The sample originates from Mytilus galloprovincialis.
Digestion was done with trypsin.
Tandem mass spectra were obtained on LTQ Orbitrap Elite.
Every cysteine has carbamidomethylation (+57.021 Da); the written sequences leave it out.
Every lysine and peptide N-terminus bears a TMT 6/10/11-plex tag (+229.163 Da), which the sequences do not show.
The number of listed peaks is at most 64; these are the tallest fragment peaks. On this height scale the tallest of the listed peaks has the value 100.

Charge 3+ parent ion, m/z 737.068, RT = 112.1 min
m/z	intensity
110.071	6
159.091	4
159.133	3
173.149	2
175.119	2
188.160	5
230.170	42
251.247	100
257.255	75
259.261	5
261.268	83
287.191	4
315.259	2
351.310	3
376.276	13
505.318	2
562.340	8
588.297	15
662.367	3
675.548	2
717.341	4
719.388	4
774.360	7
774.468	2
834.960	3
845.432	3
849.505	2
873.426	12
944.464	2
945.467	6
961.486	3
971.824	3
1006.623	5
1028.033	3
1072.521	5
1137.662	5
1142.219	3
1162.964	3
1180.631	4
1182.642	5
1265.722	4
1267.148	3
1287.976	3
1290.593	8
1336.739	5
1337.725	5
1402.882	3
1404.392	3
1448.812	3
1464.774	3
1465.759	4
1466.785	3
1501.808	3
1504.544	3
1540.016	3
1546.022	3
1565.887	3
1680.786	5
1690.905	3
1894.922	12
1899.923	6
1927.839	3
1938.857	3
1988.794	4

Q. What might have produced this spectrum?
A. GWDEGVAQMSKGEK
Confidence in the match: 99%

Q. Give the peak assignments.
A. y1 376.276, y2 505.318, y3 562.340, y5 1006.623, y6 1137.662, y7 1265.722, b1 287.191, b3 588.297, b4 717.341, b5 774.360, b6 873.426, b7 944.464, b8 1072.521, b10 1290.593, a6 845.432, W immonium 159.091, whole tag 230.170

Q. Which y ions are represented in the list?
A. y1, y2, y3, y5, y6 and y7.

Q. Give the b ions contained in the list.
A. b1, b3, b4, b5, b6, b7, b8 and b10.

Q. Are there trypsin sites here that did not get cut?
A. The number of missed sites is 1: after K11.